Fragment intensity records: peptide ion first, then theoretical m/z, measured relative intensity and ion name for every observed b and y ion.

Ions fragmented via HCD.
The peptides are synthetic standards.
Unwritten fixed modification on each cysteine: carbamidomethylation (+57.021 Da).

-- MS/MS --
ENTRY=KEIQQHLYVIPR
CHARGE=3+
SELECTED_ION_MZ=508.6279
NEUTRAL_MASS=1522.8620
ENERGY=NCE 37
175.119(20%) (y1)
258.145(4%) (b2)
272.172(30%) (y2)
371.229(3%) (b3)
382.706(8%) (b6(2+))
385.256(17%) (y3)
439.248(2%) (b7(2+))
449.269(6%) (y7(2+))
484.324(38%) (y4)
499.287(7%) (b4)
520.780(2%) (b8(2+))
627.346(8%) (b5)
633.870(4%) (y10(2+))
647.388(100%) (y5)
698.391(4%) (y11(2+))
760.472(50%) (y6)
764.405(15%) (b6)
897.531(24%) (y7)
1025.589(13%) (y8)
1153.648(4%) (y9)

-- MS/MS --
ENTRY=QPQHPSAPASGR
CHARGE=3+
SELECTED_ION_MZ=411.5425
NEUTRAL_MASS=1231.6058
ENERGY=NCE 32
175.119(7%) (y1)
226.119(1%) (b2)
232.140(3%) (y2)
244.135(56%) (y5(2+))
279.653(2%) (y6(2+))
319.172(32%) (y3)
338.164(1%) (b6(2+))
371.696(9%) (y8(2+))
390.210(57%) (y4)
422.209(2%) (b8(2+))
440.225(1%) (y9(2+))
487.262(100%) (y5)
552.781(1%) (y11(2+))
558.299(20%) (y6)
645.331(21%) (y7)
742.384(16%) (y8)
879.443(1%) (y9)

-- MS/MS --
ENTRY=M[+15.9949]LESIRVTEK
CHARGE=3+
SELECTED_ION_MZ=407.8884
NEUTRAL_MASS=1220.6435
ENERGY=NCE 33
147.113(100%) (y1)
261.127(8%) (b2)
276.155(11%) (y2)
316.690(13%) (y5(2+))
373.232(12%) (y6(2+))
377.203(21%) (y3)
416.748(55%) (y7(2+))
476.271(14%) (y4)
481.269(70%) (y8(2+))
537.811(25%) (y9(2+))
632.373(11%) (y5)
832.489(28%) (y7)
961.531(8%) (y8)

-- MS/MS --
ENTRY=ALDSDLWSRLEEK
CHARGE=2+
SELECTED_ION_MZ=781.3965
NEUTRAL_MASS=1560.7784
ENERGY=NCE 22
147.113(31%) (y1)
185.128(11%) (b2)
276.155(95%) (y2)
300.155(8%) (b3)
387.187(10%) (b4)
405.198(8%) (y3)
502.214(34%) (b5)
518.282(9%) (y4)
530.793(17%) (y8(2+))
588.306(8%) (y9(2+))
615.298(18%) (b6)
631.822(100%) (y10(2+))
643.822(5%) (b11(2+))
674.383(12%) (y5)
689.336(45%) (y11(2+))
708.344(11%) (b12(2+))
745.878(11%) (y12(2+))
761.415(24%) (y6)
801.378(12%) (b7)
888.410(5%) (b8)
947.495(22%) (y7)
1060.579(34%) (y8)
1157.595(12%) (b10)
1175.605(5%) (y9)
1286.638(67%) (b11)
1415.680(34%) (b12)

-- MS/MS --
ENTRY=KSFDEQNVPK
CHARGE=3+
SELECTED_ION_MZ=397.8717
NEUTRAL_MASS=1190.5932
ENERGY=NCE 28
147.113(64%) (y1)
216.134(7%) (b2)
244.166(100%) (y2)
343.234(9%) (y3)
363.203(12%) (b3)
457.277(24%) (y4)
478.230(37%) (b4)
585.336(5%) (y5)
607.272(9%) (b5)
735.331(5%) (b6)
849.374(8%) (b7)

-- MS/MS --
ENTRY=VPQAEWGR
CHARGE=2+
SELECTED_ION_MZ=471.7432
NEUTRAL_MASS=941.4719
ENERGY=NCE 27
175.119(1%) (y1)
197.128(4%) (b2)
232.140(2%) (y2)
325.187(1%) (b3)
373.683(2%) (y6(2+))
396.224(1%) (b4)
418.220(5%) (y3)
422.209(100%) (y7(2+))
525.267(1%) (b5)
547.262(5%) (y4)
618.299(20%) (y5)
746.358(19%) (y6)
843.411(8%) (y7)

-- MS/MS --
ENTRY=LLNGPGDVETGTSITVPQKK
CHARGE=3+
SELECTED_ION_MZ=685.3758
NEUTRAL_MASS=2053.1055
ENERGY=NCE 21
147.113(1%) (y1)
227.175(31%) (b2)
275.208(1%) (y2)
341.218(11%) (b3)
350.721(1%) (y6(2+))
398.240(8%) (b4)
407.263(1%) (y7(2+))
450.779(1%) (y8(2+))
500.319(7%) (y4)
529.814(1%) (y10(2+))
580.338(2%) (y11(2+))
599.388(1%) (y5)
644.859(4%) (y12(2+))
667.341(1%) (b7)
694.393(5%) (y13(2+))
700.435(4%) (y6)
751.907(2%) (y14(2+))
780.417(3%) (y15(2+))
813.519(1%) (y7)
828.944(35%) (y16(2+))
857.455(36%) (y17(2+))
900.551(1%) (y8)
914.476(100%) (y18(2+))
971.018(5%) (y19(2+))
1001.599(1%) (y9)
1058.620(1%) (y10)
1159.668(1%) (y11)
1387.779(1%) (y13)

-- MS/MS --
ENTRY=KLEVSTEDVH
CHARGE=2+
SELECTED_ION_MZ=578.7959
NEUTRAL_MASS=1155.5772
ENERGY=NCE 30
156.077(100%) (y1)
242.186(13%) (b2)
255.145(57%) (y2)
344.151(1%) (y6(2+))
370.172(7%) (y3)
371.229(10%) (b3)
393.685(1%) (y7(2+))
451.727(1%) (b8(2+))
470.297(9%) (b4)
499.215(3%) (y4)
514.748(1%) (y9(2+))
557.329(2%) (b5)
600.262(5%) (y5)
658.377(1%) (b6)
687.294(15%) (y6)
786.363(10%) (y7)
902.447(18%) (b8)
915.405(18%) (y8)
1001.515(10%) (b9)
1028.490(10%) (y9)

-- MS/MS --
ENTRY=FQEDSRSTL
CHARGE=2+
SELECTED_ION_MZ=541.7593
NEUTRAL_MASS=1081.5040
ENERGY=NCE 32
132.102(4%) (y1)
233.150(2%) (y2)
276.134(27%) (b2)
382.172(1%) (b6(2+))
405.177(2%) (b3)
425.688(1%) (b7(2+))
468.225(2%) (y8(2+))
476.283(3%) (y4)
563.315(44%) (y5)
678.342(27%) (y6)
763.337(2%) (b6)
807.384(100%) (y7)
850.369(1%) (b7)
935.443(12%) (y8)
951.417(1%) (b8)

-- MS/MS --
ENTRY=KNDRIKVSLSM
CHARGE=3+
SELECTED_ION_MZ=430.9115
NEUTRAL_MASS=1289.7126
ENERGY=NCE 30
150.058(100%) (y1)
237.090(52%) (y2)
358.172(3%) (b3)
378.230(3%) (b6(2+))
427.764(3%) (b7(2+))
471.280(14%) (b8(2+))
527.822(41%) (b9(2+))
571.338(63%) (b10(2+))
581.816(13%) (y10(2+))
627.357(5%) (b5)
755.452(2%) (b6)
854.521(2%) (b7)

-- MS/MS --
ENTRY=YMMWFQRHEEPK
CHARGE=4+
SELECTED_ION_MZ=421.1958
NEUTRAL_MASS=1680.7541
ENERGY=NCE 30
147.113(26%) (y1)
244.166(100%) (y2)
295.111(10%) (b2)
373.208(5%) (y3)
398.209(2%) (y6(2+))
419.544(5%) (y9(3+))
426.152(1%) (b3)
462.238(11%) (y7(2+))
463.224(13%) (y10(3+))
502.251(2%) (y4)
506.904(4%) (y11(3+))
535.773(62%) (y8(2+))
628.812(87%) (y9(2+))
639.310(2%) (y5)
694.332(40%) (y10(2+))
795.411(2%) (y6)
923.469(5%) (y7)
1070.538(5%) (y8)

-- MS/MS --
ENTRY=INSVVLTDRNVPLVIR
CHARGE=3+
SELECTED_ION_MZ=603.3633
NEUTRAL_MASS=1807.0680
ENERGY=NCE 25
175.119(1%) (y1)
228.134(23%) (b2)
288.203(1%) (y2)
299.208(6%) (y5(2+))
315.166(8%) (b3)
387.271(1%) (y3)
414.235(3%) (b4)
483.814(3%) (y8(2+))
499.785(1%) (b9(2+))
500.355(1%) (y4)
513.303(2%) (b5)
541.327(2%) (y9(2+))
556.807(4%) (b10(2+))
591.851(11%) (y10(2+))
606.341(4%) (b11(2+))
626.387(1%) (b6)
648.393(30%) (y11(2+))
697.928(69%) (y12(2+))
747.462(21%) (y13(2+))
790.978(100%) (y14(2+))
810.520(1%) (y7)
847.999(47%) (y15(2+))
1112.606(1%) (b10)
1211.674(1%) (b11)